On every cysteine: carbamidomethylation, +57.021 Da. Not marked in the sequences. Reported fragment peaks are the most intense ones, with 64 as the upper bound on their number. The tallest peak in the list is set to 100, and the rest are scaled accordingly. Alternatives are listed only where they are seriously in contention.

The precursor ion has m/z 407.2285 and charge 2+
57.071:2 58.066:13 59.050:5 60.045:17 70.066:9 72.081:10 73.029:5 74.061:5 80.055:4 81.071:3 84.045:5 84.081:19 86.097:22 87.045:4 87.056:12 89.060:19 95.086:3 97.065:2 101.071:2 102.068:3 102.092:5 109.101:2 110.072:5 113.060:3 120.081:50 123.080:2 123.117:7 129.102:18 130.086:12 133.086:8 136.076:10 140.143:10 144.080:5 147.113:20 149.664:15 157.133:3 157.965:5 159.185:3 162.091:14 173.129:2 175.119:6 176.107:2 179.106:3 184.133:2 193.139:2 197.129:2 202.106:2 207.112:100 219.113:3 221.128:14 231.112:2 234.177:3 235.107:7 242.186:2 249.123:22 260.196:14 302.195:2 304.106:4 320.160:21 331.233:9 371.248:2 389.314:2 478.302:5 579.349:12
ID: SFTFALK
P(correct): 99%
Competing matches: none in contention
Mods: none
Elemental formula: C40H60N8O10
Calculated monoisotopic mass: 812.4432 Da
Precursor error: -1.0 ppm
Intensity explained: 62%
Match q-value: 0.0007
Protein: Large ribosomal subunit protein uL11 (rplK, A0QS45)
Residues: 67-73
Taxon: Mycolicibacterium smegmatis
Assignments:
- a2, 207.11
- immonium F, 120.08
- immonium L/I, 86.10
- internal FT, 249.12
- internal TFA, 320.16
- y1, 147.11
- immonium K-NH3, 84.08
- y1-H2O, 129.10
- a1, 60.05
- internal FT-CO, 221.13
- y2, 260.20
- y1-NH3, 130.09
- y5, 579.35
- y3, 331.23
- b2, 235.11
- immonium T, 74.06
- y4, 478.30
- internal FA, 219.11
- y2-H2O, 242.19
- internal FT-H2O, 231.11

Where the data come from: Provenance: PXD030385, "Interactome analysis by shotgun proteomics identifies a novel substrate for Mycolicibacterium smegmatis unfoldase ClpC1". The sample derives from Mycolicibacterium smegmatis MC2 155. Sample conditions: strain: MC2155; treatment: anti-FLAG co-immunoprecipitation. The digestion used trypsin. The experiment used Q Exactive as its mass spectrometer.